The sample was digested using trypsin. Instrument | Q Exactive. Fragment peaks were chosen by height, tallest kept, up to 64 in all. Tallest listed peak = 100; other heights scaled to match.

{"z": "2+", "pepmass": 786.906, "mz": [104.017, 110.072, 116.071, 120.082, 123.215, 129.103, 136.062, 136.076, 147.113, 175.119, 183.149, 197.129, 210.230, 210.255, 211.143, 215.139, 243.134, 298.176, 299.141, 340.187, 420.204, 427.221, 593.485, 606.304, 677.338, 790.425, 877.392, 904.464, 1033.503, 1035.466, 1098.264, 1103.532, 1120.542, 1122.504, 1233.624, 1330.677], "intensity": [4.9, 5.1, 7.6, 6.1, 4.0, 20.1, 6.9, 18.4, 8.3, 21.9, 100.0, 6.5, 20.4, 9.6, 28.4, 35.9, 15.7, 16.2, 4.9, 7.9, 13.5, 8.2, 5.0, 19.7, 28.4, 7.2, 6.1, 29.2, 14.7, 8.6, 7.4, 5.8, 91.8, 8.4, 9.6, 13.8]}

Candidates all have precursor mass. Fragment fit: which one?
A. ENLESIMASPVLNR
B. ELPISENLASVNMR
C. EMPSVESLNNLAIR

B fits best.

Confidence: near certain
Interpreted peaks: {"175.119": "y1", "420.204": "y3", "606.304": "y5", "677.338": "y6", "790.425": "y7", "904.464": "y8", "1033.503": "y9", "1120.542": "y10", "1233.624": "y11", "1330.677": "y12", "243.134": "b2", "340.187": "b3", "215.139": "a2", "183.149": "int(LP-CO)", "211.143": "int(LP)", "298.176": "int(PIS)", "427.221": "int(PISE)"}